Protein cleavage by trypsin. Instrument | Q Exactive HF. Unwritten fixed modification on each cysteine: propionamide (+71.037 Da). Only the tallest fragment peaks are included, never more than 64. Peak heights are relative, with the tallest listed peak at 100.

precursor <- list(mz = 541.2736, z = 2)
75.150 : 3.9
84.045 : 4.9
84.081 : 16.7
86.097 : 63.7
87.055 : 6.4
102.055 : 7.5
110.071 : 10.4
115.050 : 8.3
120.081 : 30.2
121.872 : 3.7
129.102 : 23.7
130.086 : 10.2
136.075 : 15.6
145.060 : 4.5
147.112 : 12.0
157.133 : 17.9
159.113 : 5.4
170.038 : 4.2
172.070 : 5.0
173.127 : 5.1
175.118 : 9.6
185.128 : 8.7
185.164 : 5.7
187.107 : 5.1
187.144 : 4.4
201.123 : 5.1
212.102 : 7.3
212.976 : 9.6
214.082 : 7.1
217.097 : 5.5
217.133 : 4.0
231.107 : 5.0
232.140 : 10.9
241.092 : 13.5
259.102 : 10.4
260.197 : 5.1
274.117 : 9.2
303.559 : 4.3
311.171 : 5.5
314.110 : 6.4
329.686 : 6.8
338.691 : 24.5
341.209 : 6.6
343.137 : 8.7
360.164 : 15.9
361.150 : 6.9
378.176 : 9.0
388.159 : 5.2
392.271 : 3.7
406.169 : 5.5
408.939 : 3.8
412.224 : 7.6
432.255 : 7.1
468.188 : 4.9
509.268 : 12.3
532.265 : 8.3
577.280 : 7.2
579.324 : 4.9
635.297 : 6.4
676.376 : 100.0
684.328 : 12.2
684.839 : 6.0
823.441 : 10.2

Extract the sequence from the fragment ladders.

Charge 2+ and m/z 541.2736 put the neutral mass of the precursor at 1080.533 Da.

Here is the y series, read from the C-terminus and starting from water plus a proton (19.018):
y1 175.118: +156.100 = R
y2 232.140: +57.022 = G
y4 432.255: +200.115 = a gap that fits L/I + S, or T + V (order open)
y5 579.324: +147.069 = F
y6 676.376: +97.052 = P
y7 823.441: +147.065 = F
The gap from the last y ion to the whole peptide (MH+) is 258.10, which corresponds to maybe E + E

Stepping through the b ions from the N-terminus, beginning from a proton (1.007):
b ion 115.050: +114.043 = maybe N, or G + G
b ion 172.070: +57.020 = G
b ion 259.102: +87.032 = S
b ion 406.169: +147.067 = F

The steps fix <gap 114.043>GSFPF<gap 200.115>GR, where a mass stands for residues that they leave open.

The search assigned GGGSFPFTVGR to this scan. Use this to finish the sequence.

Gap 114.043 -> GG (114.043)
Gap 200.115 -> TV (200.116)
Whole peptide: calculated 1080.535 Da, measured 1080.533.

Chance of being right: 99%
Fragment annotation:
87.055	a2
115.050	b2
120.081	imm. F
145.060	GS internal
172.070	b3
173.127	TV-CO internal
175.118	y1
201.123	TV internal
231.107	a4
232.140	y2
241.092	b4-H2O
259.102	b4
329.686	y6-H2O++
338.691	y6++
378.176	a5
388.159	b5-H2O
406.169	b5
412.224	y7++
432.255	y4
532.265	precursor-H2O++
579.324	y5
676.376	y6
823.441	y7